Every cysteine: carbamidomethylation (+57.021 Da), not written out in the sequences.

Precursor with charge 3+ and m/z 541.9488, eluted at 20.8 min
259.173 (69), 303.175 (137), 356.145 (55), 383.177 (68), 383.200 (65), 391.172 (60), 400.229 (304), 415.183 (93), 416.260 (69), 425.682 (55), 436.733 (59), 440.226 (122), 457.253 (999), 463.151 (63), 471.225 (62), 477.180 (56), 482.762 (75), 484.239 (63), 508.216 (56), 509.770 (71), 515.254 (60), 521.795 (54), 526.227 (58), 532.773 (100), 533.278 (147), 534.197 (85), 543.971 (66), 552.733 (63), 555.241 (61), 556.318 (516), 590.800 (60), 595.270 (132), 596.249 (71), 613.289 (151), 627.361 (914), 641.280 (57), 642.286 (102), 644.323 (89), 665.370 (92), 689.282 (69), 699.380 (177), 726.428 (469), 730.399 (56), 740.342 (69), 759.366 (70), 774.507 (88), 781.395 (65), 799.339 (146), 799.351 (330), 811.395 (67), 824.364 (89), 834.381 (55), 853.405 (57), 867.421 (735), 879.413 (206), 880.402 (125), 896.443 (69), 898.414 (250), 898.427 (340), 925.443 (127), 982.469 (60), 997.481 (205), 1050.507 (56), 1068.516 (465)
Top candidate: EKPQ(deam)EGEVVAVGPGAR - 95%
Modified residues: deamidation on Q4; Elemental formula: C69H114N20O25; Theoretical neutral mass: 1622.8264 Da; Error: -1.1 ppm; Bonds covered: 9 of 15; Protein match: Co-chaperonin GroES (groES, B8H164); Species: Caulobacter vibrioides; Neutral mass: 1622.825 Da; Order not shown by the fragments: E1-Q4, G6-E7, G14-R16
Ions assigned:
m/z 303.18: y3
m/z 400.23: y4
m/z 457.25: y5
m/z 556.32: y6
m/z 627.36: y7
m/z 726.43: y8
m/z 484.24: b4
m/z 613.29: b5
m/z 799.35: b7
m/z 898.41: b8
m/z 997.48: b9
m/z 1068.52: b10
m/z 383.20: y4-NH3
m/z 440.23: y5-NH3
m/z 595.27: b5-H2O
m/z 596.25: b5-NH3
m/z 391.17: b7-H2O^2
m/z 880.40: b8-H2O
m/z 1050.51: b10-H2O
m/z 356.15: int(PQ(deam)E)
m/z 415.18: int(EGEV)
m/z 641.28: int(PQ(deam)EGEV)

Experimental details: The sample comes from Caulobacter vibrioides NA1000. Digest: trypsin. The data come from timsTOF Pro.